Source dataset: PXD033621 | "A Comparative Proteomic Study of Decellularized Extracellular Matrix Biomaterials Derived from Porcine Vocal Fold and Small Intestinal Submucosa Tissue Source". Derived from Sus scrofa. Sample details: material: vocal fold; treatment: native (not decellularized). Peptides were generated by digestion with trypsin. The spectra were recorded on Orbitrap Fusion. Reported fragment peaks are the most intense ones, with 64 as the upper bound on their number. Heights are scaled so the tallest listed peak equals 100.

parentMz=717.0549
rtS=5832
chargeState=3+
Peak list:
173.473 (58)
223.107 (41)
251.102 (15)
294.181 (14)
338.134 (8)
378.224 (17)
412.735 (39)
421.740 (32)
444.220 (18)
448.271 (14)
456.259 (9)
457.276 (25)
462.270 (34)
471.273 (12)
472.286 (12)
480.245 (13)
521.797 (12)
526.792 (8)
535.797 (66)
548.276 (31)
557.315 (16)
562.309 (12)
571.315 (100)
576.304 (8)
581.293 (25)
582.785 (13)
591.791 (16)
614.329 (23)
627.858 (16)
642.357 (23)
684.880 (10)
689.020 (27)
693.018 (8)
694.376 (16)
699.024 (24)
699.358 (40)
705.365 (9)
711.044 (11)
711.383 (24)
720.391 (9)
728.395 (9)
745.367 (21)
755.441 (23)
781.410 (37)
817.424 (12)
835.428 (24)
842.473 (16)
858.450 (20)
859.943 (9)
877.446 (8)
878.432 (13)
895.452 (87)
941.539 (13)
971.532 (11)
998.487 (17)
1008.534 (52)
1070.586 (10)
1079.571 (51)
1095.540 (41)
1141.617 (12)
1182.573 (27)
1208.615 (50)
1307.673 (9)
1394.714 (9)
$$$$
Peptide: RAVEK[Carboxymethyl]LSVEALNSLTGEFK
Probability: 75%
Competing matches: none in contention
Neutral mass: 2148.143 Da
Assignments: y2 294.181 | b6(2+) 378.224 | b7-H2O(2+) 412.735 | b7(2+) 421.740 | b4 456.259 | b8-H2O(2+) 462.270 | b8(2+) 471.273 | y4 480.245 | b9-H2O(2+) 526.792 | b9(2+) 535.797 | b10-H2O(2+) 562.309 | b10(2+) 571.315 | y5 581.293 | b11(2+) 627.858 | b5 642.357 | b12(2+) 684.880 | y6 694.376 | precursor-H2O(3+) 711.044 | precursor-NH3(3+) 711.383 | b13(2+) 728.395 | b6 755.441 | y7 781.410 | b7 842.473 | y8-H2O 877.446 | y8-NH3 878.432 | y8 895.452 | b8 941.539 | y9 1008.534 | b9 1070.586 | y10 1079.571 | b10 1141.617 | y11 1208.615 | y12 1307.673 | y13 1394.714